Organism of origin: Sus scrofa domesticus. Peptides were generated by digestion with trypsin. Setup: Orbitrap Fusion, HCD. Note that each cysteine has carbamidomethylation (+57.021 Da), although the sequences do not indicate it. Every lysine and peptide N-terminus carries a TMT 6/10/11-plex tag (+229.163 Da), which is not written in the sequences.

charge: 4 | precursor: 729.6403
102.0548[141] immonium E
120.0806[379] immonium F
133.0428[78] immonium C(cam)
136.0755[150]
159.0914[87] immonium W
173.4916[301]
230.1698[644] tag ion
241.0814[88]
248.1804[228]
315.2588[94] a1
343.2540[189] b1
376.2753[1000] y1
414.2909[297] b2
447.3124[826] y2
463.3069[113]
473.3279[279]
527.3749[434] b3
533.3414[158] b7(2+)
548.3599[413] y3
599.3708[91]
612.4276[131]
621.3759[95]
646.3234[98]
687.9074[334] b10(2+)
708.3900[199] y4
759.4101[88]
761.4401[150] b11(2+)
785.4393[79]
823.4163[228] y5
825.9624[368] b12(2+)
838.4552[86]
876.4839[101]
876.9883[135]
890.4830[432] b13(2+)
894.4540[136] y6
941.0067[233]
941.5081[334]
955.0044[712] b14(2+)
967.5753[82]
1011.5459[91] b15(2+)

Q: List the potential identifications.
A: LALPVWRPPDFEEELADCTAK - 0.99

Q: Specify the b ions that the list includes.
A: b1, b2, b3, b7, b10, b11, b12, b13, b14 and b15.

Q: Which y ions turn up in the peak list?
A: y1, y2, y3, y4, y5 and y6.

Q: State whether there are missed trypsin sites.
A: The peptide contains none.